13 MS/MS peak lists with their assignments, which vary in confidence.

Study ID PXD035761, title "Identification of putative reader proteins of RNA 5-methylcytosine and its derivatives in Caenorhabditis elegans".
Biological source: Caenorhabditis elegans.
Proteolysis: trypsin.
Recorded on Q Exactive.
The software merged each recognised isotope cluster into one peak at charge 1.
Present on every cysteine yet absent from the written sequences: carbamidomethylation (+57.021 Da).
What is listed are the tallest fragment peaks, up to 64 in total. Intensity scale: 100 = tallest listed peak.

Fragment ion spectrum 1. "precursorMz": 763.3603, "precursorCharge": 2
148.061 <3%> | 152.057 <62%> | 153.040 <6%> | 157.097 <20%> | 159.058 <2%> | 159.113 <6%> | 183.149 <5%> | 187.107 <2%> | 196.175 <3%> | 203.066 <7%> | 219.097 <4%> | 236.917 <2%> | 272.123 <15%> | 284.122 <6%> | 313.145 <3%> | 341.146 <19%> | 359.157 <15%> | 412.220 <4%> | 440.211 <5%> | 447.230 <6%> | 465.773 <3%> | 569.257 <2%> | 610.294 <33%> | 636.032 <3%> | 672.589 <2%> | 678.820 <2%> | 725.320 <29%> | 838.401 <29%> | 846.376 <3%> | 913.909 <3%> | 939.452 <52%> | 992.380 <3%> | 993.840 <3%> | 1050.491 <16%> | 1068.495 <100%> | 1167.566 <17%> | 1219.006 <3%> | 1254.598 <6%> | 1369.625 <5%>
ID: GVDSVETLDYNTGR, probability 99%
Modifications: none
Elemental formula: C63H100N18O26
Calculated mass: 1524.7056 Da
Backbone bonds with an ion: 9 of 13
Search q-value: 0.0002
Precursor neutral mass: 1524.706 Da
Interpreted peaks:
157.097 b2
159.113 int. SV-CO
187.107 int. SV
203.066 int. DS
272.123 b3
341.146 b4-H2O
359.157 b4
440.211 b5-H2O
447.230 y4
569.257 b6-H2O
610.294 y5
725.320 y6
838.401 y7
939.452 y8
1050.491 y9-H2O
1068.495 y9
1167.566 y10
1254.598 y11
1369.625 y12

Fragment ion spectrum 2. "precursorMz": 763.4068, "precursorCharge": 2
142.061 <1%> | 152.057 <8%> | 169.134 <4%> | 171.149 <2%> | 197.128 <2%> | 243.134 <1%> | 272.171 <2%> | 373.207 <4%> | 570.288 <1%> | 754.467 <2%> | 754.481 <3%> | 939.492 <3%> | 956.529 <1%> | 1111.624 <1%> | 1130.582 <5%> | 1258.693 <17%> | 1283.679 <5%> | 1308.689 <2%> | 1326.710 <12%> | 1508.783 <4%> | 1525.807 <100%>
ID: LENNVSDVLNRPR, probability 90%
Modifications: none
Elemental formula: C63H108N22O22
Calculated mass: 1524.8009 Da
Backbone bonds with an ion: 4 of 12
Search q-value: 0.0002
Taxon: Caenorhabditis elegans
Precursor neutral mass: 1524.799 Da
Interpreted peaks:
243.134 b2
272.171 y2
570.288 b5
754.467 y6
939.492 y8-NH3
956.529 y8
1283.679 y11
1525.807 parent

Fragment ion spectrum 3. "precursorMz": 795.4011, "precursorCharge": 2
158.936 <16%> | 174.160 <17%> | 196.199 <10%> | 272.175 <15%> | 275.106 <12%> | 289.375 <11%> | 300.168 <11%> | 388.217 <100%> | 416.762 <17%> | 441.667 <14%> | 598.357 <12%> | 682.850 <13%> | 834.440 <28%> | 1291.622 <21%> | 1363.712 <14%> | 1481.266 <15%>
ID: WLAEQSNYPIPGSK, probability 60%
Precursor neutral mass: 1588.788 Da
Interpreted peaks:
272.175 a2
300.168 b2
388.217 y4
598.357 y6

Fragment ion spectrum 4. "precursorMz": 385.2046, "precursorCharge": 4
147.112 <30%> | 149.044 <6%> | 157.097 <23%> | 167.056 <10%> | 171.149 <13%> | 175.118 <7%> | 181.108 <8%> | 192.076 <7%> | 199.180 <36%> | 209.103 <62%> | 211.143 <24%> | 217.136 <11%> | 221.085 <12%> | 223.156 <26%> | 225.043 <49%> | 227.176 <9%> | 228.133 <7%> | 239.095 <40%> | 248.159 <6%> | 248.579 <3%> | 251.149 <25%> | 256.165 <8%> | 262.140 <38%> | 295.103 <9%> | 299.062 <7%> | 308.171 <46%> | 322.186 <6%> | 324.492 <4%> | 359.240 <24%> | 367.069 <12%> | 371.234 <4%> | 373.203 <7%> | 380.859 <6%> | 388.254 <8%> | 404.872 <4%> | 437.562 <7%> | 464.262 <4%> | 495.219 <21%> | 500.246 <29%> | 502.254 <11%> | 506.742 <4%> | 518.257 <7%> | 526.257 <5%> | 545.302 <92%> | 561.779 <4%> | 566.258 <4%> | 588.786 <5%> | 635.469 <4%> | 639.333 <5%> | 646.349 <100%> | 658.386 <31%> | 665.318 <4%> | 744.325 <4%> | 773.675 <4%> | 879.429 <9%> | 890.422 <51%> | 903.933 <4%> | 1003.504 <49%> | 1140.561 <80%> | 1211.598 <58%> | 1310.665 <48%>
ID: AGVVAHIEDLRDDK, probability 99%
Modifications: none
Elemental formula: C65H108N20O23
Calculated mass: 1536.7896 Da
Backbone bonds with an ion: 8 of 13
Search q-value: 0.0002
Taxon: Caenorhabditis elegans
Precursor neutral mass: 1536.789 Da
Interpreted peaks:
147.112 y1
228.133 b3
256.165 int. GVV
262.140 y2
308.171 int. VAH
322.186 int. AHI
380.859 y9+++
437.562 y11+++
495.219 int. HIED
500.246 int. DLRD
502.254 y8++
561.779 y9-H2O++
646.349 y5
890.422 y7
1003.504 y8
1140.561 y9
1211.598 y10
1310.665 y11

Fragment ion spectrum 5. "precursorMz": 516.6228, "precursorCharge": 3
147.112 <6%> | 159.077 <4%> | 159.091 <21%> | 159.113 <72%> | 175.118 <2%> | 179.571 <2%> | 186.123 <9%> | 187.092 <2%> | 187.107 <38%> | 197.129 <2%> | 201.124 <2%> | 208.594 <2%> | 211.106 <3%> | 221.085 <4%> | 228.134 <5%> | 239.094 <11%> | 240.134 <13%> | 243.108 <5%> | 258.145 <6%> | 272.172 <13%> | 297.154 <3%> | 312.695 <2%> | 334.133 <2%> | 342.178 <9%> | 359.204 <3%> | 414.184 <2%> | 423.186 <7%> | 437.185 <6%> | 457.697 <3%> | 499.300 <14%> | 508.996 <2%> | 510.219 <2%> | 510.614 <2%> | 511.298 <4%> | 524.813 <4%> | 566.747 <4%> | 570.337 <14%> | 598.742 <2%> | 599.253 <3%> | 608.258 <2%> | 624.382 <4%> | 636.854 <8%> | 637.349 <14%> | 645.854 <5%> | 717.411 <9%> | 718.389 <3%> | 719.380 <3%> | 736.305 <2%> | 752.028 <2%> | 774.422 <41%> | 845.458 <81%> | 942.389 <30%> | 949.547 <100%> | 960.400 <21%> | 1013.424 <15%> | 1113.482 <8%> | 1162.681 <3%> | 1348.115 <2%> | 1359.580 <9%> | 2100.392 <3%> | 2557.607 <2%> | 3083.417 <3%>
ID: GTVQNVPDIIQVHK, probability 99%
Modifications: none
Elemental formula: C68H114N20O21
Calculated mass: 1546.8467 Da
Backbone bonds with an ion: 7 of 13
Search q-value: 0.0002
Taxon: Caenorhabditis elegans
Precursor neutral mass: 1546.847 Da
Interpreted peaks:
147.112 y1
159.077 b2
240.134 b3-H2O
258.145 b3
312.695 y5++
342.178 int. VQN
510.614 parent-H2O+++
511.298 y4
524.813 y9++
624.382 y5
636.854 y11-H2O++
637.349 y11-NH3++
949.547 y8

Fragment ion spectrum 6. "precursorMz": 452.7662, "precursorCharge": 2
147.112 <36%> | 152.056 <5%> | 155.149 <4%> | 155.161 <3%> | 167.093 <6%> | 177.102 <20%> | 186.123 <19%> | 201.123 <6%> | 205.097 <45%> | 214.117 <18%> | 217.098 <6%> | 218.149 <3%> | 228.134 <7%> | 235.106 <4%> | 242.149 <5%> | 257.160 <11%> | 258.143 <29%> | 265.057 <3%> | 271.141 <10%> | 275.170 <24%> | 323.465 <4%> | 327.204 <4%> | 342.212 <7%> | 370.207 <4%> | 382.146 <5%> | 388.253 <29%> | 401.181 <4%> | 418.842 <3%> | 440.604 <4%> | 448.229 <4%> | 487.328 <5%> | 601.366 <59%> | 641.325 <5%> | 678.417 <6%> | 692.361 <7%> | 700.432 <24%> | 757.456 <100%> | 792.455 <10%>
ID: FGVNVLQK, probability 99%
Modifications: none
Elemental formula: C42H69N11O11
Calculated mass: 903.5178 Da
Backbone bonds with an ion: 7 of 7
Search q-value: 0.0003
Taxon: Caenorhabditis elegans
Precursor neutral mass: 903.518 Da
Interpreted peaks:
147.112 y1
177.102 a2
186.123 int. VN-CO
205.097 b2
214.117 int. VN
242.149 int. LQ
257.160 y2-H2O
258.143 y2-NH3
271.141 int. GVN
275.170 y2
327.204 int. NVL
370.207 int. GVNV
388.253 y3
401.181 b4-NH3
487.328 y4
601.366 y5
700.432 y6
757.456 y7

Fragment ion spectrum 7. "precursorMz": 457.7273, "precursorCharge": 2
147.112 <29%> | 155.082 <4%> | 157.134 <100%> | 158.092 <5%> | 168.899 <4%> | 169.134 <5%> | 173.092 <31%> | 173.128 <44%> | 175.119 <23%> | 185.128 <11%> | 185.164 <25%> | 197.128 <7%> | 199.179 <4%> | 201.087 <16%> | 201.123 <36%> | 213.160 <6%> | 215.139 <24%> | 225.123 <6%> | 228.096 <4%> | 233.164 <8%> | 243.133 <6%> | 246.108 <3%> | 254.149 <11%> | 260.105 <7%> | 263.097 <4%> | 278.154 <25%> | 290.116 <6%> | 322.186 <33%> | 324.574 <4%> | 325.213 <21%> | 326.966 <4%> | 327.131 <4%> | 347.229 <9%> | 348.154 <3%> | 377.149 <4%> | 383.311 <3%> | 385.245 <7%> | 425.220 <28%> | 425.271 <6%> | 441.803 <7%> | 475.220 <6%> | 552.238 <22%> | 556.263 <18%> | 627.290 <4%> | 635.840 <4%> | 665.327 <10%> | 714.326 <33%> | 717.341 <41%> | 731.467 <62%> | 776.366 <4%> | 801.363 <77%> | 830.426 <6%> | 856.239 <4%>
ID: ISSAMFMK, probability 99%
Modifications: none
Elemental formula: C40H67N9O11S2
Calculated mass: 913.4401 Da
Backbone bonds with an ion: 7 of 7
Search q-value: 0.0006
Taxon: Caenorhabditis elegans
Precursor neutral mass: 913.440 Da
Interpreted peaks:
147.112 y1
173.128 a2
201.123 b2
228.096 int. SSA-H2O
246.108 int. SSA
278.154 y2
290.116 int. SAM
377.149 int. SSAM
425.220 y3
556.263 y4
627.290 y5
714.326 y6
801.363 y7

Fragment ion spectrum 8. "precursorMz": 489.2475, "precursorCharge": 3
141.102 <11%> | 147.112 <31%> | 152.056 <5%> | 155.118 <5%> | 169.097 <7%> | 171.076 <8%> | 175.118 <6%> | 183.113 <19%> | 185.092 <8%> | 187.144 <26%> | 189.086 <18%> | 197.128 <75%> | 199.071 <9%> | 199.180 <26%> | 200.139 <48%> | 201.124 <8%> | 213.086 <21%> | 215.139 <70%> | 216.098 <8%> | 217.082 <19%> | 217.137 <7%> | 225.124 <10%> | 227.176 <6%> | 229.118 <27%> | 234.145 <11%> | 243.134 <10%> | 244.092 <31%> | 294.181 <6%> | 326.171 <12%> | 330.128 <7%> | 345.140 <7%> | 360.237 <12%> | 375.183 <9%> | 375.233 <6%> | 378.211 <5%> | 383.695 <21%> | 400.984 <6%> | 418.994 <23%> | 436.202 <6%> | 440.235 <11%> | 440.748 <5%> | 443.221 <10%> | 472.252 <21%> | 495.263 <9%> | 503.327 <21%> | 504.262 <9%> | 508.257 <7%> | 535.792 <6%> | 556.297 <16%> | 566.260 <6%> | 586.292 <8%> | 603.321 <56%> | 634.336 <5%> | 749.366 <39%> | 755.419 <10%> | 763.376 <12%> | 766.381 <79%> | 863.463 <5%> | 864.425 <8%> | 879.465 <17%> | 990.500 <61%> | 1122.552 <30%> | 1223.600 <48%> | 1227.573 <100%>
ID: ELTDQIYNEGRK, probability 99%
Modifications: none
Elemental formula: C62H100N18O23
Calculated mass: 1464.7209 Da
Backbone bonds with an ion: 8 of 11
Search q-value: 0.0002
Taxon: Caenorhabditis elegans
Precursor neutral mass: 1464.721 Da
Interpreted peaks:
147.112 y1
189.086 int. TD-CO
199.071 int. TD-H2O
215.139 a2
216.098 int. DQ-CO
217.082 int. TD
225.124 b2-H2O
243.134 b2
244.092 int. DQ
326.171 b3-H2O
345.140 int. TDQ
360.237 y3
375.183 y6-NH3++
383.695 y6++
440.235 y7++
472.252 y4-NH3
495.263 y8-H2O++
504.262 y8++
586.292 y5-NH3
603.321 y5
766.381 y6
879.465 y7
990.500 y8-NH3
1122.552 y9
1223.600 y10

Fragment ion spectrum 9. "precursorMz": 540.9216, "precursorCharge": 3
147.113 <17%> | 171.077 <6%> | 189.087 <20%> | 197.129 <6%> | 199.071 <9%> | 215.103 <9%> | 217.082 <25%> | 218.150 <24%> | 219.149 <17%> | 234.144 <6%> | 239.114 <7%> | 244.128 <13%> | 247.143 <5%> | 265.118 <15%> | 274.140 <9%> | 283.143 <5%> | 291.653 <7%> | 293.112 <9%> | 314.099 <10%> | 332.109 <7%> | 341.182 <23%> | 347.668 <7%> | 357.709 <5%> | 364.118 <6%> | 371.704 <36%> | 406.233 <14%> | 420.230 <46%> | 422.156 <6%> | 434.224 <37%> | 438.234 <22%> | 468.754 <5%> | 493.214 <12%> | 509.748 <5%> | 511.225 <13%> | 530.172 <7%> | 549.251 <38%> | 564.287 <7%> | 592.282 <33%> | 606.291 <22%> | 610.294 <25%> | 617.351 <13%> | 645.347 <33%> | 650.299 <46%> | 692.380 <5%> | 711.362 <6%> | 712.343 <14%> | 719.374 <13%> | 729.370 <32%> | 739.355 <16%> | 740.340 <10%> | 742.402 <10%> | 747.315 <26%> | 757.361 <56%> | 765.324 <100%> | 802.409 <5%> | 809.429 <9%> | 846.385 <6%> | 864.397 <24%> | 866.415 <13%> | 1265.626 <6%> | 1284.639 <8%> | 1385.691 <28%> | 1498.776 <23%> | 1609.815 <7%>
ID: GNTHTVFVDTDSEAK, probability 99%
Modifications: none
Elemental formula: C68H105N19O27
Calculated mass: 1619.7427 Da
Backbone bonds with an ion: 10 of 14
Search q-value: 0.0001
Taxon: Caenorhabditis elegans
Precursor neutral mass: 1619.743 Da
Interpreted peaks:
147.113 y1
189.087 int. DT-CO
199.071 int. DT-H2O
215.103 int. VD
217.082 int. DT
218.150 y2
219.149 int. VF-CO
239.114 int. TH
247.143 int. VF
314.099 int. DTD-H2O
332.109 int. DTD
434.224 y4
493.214 b5-H2O
511.225 b5
549.251 y5
592.282 b6-H2O
606.291 y11++
610.294 b6
650.299 y6
729.370 a7
739.355 b7-H2O
740.340 b7-NH3
747.315 y7-H2O
757.361 b7
765.324 y7
846.385 y8-H2O
864.397 y8

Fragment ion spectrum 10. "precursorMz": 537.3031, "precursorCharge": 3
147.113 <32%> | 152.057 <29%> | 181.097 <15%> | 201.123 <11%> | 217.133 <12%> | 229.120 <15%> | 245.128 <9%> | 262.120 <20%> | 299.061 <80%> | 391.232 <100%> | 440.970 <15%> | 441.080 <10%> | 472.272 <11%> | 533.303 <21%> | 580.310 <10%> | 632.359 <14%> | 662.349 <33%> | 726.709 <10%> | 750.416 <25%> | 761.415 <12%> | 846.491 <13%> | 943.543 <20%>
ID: LLHDTIGVVEAAPFK, probability 99%
Modifications: none
Elemental formula: C75H120N18O21
Calculated mass: 1608.8875 Da
Backbone bonds with an ion: 7 of 14
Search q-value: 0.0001
Taxon: Caenorhabditis elegans
Precursor neutral mass: 1608.887 Da
Interpreted peaks:
147.113 y1
201.123 int. VE-CO
217.133 int. PF-CO
229.120 int. VE
245.128 int. PF
391.232 y3
533.303 y5
580.310 b5
662.349 y6
750.416 b7
761.415 y7

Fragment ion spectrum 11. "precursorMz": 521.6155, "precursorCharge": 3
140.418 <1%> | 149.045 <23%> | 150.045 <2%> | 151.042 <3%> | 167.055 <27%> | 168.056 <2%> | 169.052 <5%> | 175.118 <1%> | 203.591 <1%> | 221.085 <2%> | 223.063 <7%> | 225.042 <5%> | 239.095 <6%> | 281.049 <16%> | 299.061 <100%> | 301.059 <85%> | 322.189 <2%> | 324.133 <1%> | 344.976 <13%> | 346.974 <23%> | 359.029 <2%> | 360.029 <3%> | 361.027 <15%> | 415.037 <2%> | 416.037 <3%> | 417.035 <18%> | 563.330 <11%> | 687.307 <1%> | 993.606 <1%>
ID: TDYHGILSLGAIFR, probability 90%
Modifications: none
Elemental formula: C72H111N19O20
Calculated mass: 1561.8253 Da
Backbone bonds with an ion: 4 of 13
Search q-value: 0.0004
Taxon: Caenorhabditis elegans
Precursor neutral mass: 1561.825 Da
Interpreted peaks:
175.118 y1
322.189 y2
563.330 y5
687.307 b6

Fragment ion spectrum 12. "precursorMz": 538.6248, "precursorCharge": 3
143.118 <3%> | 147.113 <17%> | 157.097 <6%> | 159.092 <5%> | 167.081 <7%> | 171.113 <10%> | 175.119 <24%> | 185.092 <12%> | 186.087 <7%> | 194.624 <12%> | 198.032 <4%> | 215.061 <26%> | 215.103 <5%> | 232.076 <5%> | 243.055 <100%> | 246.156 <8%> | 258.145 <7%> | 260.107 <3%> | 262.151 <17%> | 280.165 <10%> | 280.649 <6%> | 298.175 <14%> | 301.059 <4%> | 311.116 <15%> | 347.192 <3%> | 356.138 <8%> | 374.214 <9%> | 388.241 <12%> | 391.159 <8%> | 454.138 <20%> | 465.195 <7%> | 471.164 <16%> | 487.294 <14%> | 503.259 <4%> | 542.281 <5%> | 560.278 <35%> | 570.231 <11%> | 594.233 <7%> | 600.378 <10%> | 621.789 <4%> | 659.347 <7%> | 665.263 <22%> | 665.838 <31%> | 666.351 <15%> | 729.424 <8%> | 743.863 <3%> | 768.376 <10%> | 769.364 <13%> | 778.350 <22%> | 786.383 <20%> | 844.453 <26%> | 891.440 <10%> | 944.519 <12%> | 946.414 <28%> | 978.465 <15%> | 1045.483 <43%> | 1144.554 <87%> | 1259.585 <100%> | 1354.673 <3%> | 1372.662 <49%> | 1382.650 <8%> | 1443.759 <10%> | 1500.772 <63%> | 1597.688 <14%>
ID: LGLANNSIRQAEAEK, probability 90%
Modifications: none
Elemental formula: C67H116N22O24
Calculated mass: 1612.8533 Da
Backbone bonds with an ion: 6 of 14
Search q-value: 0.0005
Taxon: Caenorhabditis elegans
Precursor neutral mass: 1612.853 Da
Interpreted peaks:
143.118 a2
147.113 y1
171.113 b2
258.145 y2-H2O
347.192 y3
665.838 y12++
944.519 y8
1443.759 y13
1500.772 y14

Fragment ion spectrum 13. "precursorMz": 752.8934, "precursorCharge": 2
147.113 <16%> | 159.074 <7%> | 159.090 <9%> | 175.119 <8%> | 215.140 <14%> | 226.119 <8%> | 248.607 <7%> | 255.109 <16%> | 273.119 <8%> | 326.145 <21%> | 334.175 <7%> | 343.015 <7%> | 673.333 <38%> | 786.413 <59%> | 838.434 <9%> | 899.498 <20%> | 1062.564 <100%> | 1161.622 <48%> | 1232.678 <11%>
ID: GNTAVYLLYAYTR, probability 99%
Modifications: none
Elemental formula: C70H105N17O20
Calculated mass: 1503.7722 Da
Backbone bonds with an ion: 7 of 12
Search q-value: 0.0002
Taxon: Caenorhabditis elegans
Precursor neutral mass: 1503.772 Da
Interpreted peaks:
175.119 y1
255.109 b3-H2O
273.119 b3
326.145 b4-H2O
334.175 int. AVY
673.333 y5
786.413 y6
899.498 y7
1062.564 y8
1161.622 y9
1232.678 y10